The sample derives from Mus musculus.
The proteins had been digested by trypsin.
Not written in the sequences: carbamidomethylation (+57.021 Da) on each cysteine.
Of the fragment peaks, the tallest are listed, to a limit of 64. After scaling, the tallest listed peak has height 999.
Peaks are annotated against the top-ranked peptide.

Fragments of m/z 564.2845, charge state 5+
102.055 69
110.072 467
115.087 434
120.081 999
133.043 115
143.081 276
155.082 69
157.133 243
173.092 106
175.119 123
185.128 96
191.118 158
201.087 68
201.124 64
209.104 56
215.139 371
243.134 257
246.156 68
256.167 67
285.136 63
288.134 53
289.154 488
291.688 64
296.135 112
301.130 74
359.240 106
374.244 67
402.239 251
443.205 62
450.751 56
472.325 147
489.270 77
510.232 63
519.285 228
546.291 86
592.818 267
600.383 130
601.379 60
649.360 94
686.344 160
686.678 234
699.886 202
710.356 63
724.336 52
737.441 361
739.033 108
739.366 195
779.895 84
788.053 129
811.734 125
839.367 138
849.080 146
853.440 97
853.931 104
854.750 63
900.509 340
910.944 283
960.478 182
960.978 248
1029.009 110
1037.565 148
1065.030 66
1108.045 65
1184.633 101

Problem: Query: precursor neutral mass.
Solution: 2816.386 Da, obtained as 5 × (m/z − 1.00728).

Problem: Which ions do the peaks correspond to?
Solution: 120.081: Imm-F, 110.072: Imm-H, 115.087: a2, 215.139: internal TL, 737.441: y6, 900.509: y7, 910.944: y14++, 143.081: b2, 592.818: y9++, 243.134: internal LE, 960.978: y15++ isotope, 157.133: internal AL-CO, 686.678: y16+++ isotope, 519.285: y8++, 699.886: y11++, 739.366: y18+++ isotope, 960.478: y15++, 686.344: y16+++, 1037.565: y8, 472.325: y4, 600.383: y5, 788.053: y19+++, 811.734: y20+++, 175.119: y1, 133.043: Imm-C(cam), 296.135: internal SAH, 1029.009: y16++, 739.033: y18+++, 359.240: y3, 173.092: internal EA-CO, 1184.633: y9, 853.440: y13++, 185.128: internal AL, 649.360: y10++, 779.895: y12++, 301.130: internal HY, 102.055: Imm-E, 246.156: y2, 201.087: internal EA, 256.167: b3, 1108.045: y18++, 854.750: y21+++, 285.136: internal FH, 443.205: internal FSAH, 450.751: y7++, 209.104: internal AH

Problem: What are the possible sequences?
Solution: AALEAFSAHVDFCTLFHYHQLLAR
Certainty: high